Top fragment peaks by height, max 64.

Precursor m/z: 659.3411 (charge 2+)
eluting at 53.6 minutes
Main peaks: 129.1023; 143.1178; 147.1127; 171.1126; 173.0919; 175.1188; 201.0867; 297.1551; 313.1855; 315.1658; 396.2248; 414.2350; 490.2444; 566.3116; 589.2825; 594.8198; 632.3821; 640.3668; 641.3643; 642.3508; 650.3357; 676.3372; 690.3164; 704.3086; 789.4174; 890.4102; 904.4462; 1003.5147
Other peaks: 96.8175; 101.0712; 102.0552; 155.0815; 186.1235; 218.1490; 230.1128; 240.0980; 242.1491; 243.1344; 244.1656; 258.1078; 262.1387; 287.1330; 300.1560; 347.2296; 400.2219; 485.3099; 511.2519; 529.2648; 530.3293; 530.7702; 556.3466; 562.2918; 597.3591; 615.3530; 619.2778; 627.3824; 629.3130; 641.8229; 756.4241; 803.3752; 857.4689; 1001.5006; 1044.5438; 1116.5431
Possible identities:
#1 EGKVDLNNSSVR (firm, 99%)
PTMs: none | Monoisotopic mass: 1316.6684 Da | Cleavages seen: 8 of 11 | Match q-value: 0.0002 | Order not shown by the fragments: N8-V11
Assigned peaks:
a1 102.0552
y1 175.1188
internal GK 186.1235
b3-H2O 297.1551
b3 315.1658
b4-H2O 396.2248
internal GKVD 400.2219
b4 414.2350
b5-H2O 511.2519
b5 529.2648
y5 562.2918
y10^2 566.3116
y11^2 594.8198
b6 642.3508
precursor-H2O^2 650.3357
y6 676.3372
y7 789.4174
y8 904.4462
y9 1003.5147

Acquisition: Experimental condition: organism: Synechococcus; treatment: cyanophage infection. The peptides result from digestion with trypsin. Instrument: Q Exactive, HCD.